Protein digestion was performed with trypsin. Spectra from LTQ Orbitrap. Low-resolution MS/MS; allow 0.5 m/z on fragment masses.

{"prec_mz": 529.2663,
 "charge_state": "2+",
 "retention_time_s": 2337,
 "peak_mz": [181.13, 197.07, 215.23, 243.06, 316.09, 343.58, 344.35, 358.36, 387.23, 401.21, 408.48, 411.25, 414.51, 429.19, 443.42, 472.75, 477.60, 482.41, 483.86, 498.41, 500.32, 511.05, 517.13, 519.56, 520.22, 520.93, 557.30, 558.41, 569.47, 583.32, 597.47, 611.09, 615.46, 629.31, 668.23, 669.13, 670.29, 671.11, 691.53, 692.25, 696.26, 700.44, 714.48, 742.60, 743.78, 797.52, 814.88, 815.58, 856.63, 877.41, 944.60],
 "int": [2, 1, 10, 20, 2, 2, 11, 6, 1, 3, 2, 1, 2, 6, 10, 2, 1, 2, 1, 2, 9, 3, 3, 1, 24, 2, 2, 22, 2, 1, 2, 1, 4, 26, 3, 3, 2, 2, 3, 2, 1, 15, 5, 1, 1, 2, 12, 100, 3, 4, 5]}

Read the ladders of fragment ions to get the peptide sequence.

With m/z 529.2663 and charge 2+, the precursor has a neutral mass of 1056.518 Da.

y ladder as read from the C-terminus, with water plus a proton (19.018) as the base:
y(n) 344.35: +325.33 = unidentified residues
y(n) 443.42: +99.07 = V
y(n) 558.41: +114.99 = D
y(n) 629.31: +70.90 = A
y(n) 700.44: +71.13 = A
y(n) 815.58: +115.14 = D
y(n) 944.60: +129.02 = E
Intact peptide (MH+) less the final y ion: 112.93 = L/I

In the b series, reading runs from the N-terminus and begins at a proton (1.007):
b2 243.06: +242.05 = tentatively E + L/I, or K/Q + N, order unknown
b3 358.36: +115.30 = D
b4 429.19: +70.83 = A
b5 500.32: +71.13 = A
b6 615.46: +115.14 = D
b7 714.48: +99.02 = V
b8 877.41: +162.93 = Y
The whole peptide (MH+ - H2O) lies 162.10 above the last b ion, matching unidentified residues

These steps get as far as LEDAADVY[gap 162.10], leaving the gaps open. L = Leu or Ile.

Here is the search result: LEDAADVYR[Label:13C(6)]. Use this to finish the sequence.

- R[Label:13C(6)]: calculated 162.121, observed 162.10
Total: 1056.518 Da calculated, 1056.518 Da from the precursor.

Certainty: 99%
Fragment annotation: 344.35 y2+ | 443.42 y3+ | 558.41 y4+ | 629.31 y5+ | 700.44 y6+ | 815.58 y7+ | 944.60 y8+ | 472.75 y8++ | 243.06 b2+ | 358.36 b3+ | 429.19 b4+ | 500.32 b5+ | 615.46 b6+ | 714.48 b7+ | 877.41 b8+ | 482.41 b5-H2O+ | 215.23 a2+ | 520.22 p-H2O++